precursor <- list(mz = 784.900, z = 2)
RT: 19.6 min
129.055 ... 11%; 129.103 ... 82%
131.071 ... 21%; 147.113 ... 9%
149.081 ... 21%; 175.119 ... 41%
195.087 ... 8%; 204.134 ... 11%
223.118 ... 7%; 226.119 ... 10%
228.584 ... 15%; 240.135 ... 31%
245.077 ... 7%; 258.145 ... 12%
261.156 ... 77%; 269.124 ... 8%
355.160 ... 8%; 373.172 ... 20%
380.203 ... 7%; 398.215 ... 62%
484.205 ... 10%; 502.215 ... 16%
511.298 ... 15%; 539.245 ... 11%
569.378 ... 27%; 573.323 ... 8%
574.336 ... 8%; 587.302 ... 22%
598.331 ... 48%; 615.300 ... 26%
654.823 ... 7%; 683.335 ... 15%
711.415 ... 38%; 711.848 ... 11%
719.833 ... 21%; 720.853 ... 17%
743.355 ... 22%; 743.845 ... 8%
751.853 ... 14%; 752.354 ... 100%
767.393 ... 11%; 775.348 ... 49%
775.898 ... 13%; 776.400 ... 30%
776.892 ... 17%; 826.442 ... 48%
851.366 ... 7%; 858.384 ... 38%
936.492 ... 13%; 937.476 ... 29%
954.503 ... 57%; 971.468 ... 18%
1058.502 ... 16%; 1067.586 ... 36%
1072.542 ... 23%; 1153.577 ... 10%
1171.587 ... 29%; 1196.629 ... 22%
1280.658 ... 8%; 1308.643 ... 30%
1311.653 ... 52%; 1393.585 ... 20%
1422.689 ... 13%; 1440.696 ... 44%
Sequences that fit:
1. KEDEIQDISLHGGK | 99%
Modifications: none
Elemental formula: C66H109N19O25
Calculated mass: 1567.7842 Da
Backbone bonds with an ion: 13 of 13
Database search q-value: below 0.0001
Source protein: Pericentrin (PCNT, O95613)
Position in protein: 2425-2438
Species: Homo sapiens
Observed mass: 1567.785 Da
Residues whose order the peaks leave open: none
Fragment matches: 147.113 (y1), 204.134 (y2), 261.156 (y3), 398.215 (y4), 511.298 (y5), 598.331 (y6), 711.415 (y7), 826.442 (y8), 954.503 (y9), 1067.586 (y10), 1196.629 (y11), 1311.653 (y12), 1440.696 (y13), 720.853 (y13(2+)), 258.145 (b2), 373.172 (b3), 502.215 (b4), 615.300 (b5), 743.355 (b6), 858.384 (b7), 971.468 (b8), 1058.502 (b9), 1171.587 (b10), 1308.643 (b11), 654.823 (b11(2+)), 683.335 (b12(2+)), 1422.689 (b13), 711.848 (b13(2+)), 129.103 (y1-H2O), 380.203 (y4-H2O), 936.492 (y9-H2O), 937.476 (y9-NH3), 240.135 (b2-H2O), 355.160 (b3-H2O), 484.205 (b4-H2O), 1153.577 (b10-H2O), 587.302 (a5), 775.898 (precursor-H2O(2+)), 195.087 (HG internal), 245.077 (ED internal)

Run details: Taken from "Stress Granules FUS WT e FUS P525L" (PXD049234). Taxon: Homo sapiens. The digestion used trypsin. Note that the data were acquired on Orbitrap Exploris 480 with HCD fragmentation.